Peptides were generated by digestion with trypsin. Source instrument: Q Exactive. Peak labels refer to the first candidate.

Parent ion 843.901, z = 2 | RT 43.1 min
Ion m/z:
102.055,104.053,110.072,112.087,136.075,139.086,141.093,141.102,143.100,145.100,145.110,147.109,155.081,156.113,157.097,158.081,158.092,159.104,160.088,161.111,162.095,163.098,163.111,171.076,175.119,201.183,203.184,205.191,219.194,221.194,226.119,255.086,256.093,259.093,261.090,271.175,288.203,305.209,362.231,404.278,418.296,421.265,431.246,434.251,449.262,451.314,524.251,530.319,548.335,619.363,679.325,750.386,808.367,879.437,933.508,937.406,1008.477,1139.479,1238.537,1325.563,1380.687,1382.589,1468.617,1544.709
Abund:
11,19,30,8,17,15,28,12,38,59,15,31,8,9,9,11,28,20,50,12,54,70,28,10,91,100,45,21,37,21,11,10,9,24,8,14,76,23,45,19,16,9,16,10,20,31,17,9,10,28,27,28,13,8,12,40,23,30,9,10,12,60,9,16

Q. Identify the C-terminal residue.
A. R = arginine.

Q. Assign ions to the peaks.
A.
175.119	y_1
288.203	y_2
362.231	b_1
937.406	y_7
1139.479	y_9
158.092	y_1-NH3
750.386	b_5
679.325	y_5
1008.477	b_7
449.262	b_2
104.053	immonium M
271.175	y_2-NH3
808.367	y_6
102.055	immonium E
548.335	b_3
1325.563	y_11
421.265	a_2
1238.537	y_10
530.319	b_3-H2O
879.437	b_6
112.087	immonium R-NH3

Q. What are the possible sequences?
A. (+304.21)-GSVSDEEMMELR
Match confidence: confident
Not ruled out: -

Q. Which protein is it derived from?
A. Plastin-2 (LCP1, P13796), residues 4 to 15.

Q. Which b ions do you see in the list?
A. b1, b2, b3, b5, b6 and b7.

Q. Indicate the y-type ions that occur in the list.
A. y1, y2, y5, y6, y7, y9, y10 and y11.